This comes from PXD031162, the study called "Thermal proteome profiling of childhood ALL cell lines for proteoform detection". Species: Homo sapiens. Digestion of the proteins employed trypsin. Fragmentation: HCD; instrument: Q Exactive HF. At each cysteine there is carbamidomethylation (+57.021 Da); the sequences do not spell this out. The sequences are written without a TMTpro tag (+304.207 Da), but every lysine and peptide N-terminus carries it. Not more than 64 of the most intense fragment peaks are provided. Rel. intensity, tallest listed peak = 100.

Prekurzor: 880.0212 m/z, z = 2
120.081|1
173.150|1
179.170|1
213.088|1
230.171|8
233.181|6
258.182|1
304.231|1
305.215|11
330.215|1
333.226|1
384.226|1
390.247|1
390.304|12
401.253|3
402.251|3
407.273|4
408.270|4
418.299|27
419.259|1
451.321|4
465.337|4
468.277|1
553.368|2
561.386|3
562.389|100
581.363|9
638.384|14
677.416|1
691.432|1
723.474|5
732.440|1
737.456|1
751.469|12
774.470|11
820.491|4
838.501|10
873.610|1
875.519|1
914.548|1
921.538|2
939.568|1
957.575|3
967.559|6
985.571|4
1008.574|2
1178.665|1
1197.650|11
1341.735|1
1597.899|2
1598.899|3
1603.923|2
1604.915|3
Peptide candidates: no confident match